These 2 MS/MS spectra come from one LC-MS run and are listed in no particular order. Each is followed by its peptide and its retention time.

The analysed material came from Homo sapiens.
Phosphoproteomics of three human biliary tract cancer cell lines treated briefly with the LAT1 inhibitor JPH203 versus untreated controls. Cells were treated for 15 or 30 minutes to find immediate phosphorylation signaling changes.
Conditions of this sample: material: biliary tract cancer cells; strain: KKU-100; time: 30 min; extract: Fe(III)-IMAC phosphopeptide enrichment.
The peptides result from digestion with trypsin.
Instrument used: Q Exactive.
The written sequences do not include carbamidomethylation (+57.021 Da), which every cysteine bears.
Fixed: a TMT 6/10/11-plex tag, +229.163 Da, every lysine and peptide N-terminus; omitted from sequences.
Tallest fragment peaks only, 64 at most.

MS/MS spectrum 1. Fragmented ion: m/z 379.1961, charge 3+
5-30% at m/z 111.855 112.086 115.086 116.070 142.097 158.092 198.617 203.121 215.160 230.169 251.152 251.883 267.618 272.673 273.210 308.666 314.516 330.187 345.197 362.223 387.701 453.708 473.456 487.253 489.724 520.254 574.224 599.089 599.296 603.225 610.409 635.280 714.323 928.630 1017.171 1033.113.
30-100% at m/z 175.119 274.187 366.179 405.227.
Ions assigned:
175.119	y1 +R
274.187	y2 +V
405.227	y3 +M
520.254	y4 +D
635.280	y5 +D
345.197	b1 +D
251.152	b2(2+) +R
308.666	b3(2+) +D
366.179	b4(2+) +D
158.092	y1-17
599.296	b3-17
714.323	b4-17
112.086	imm. R-17
230.169	tag ion
Possible sequences: {"DRDDMVR": "high"}
Recorded at 30.0 min

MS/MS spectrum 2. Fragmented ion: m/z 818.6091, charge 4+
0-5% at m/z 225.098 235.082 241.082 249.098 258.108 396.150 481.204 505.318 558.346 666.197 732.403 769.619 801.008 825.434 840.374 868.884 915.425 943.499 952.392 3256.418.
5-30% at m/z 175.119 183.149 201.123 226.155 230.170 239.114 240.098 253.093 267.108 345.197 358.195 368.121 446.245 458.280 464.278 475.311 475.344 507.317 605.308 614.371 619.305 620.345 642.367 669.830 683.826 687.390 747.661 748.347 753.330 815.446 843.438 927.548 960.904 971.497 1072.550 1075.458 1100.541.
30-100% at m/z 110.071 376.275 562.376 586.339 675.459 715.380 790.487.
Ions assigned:
376.275	y1 +K
475.344	y2 +V
562.376	y3 +S
675.459	y4 +L
790.487	y5 +D
927.548	y6 +H
464.278	y6(2+)
345.197	b1 +D
458.280	b2 +L
586.339	b3 +Q
715.380	b4 +E
843.438	b5 +Q
971.497	b6 +Q
1100.541	b7 +E
619.305	b8(2+) +H
683.826	b9(2+) +E
748.347	b10(2+) +E
825.434	b5-18
840.374	b12-98(2+)
868.884	b13-98(2+)
558.346	a3
687.390	a4
815.446	a5
943.499	a6
1072.550	a7
201.123	internal LS
225.098	internal DH-28
239.114	internal EH-28
240.098	internal QE-18
249.098	internal EH-18
253.093	internal DH
258.108	internal QE
267.108	internal EH
368.121	internal DHD
396.150	internal EHE
481.204	internal DLDH
110.071	imm. H
230.170	tag ion
Possible sequences: {"DLQEQQEHEEDS(+79.97)GS(+79.97)DLDHDLSVK": "high"}
Recorded at 65.2 min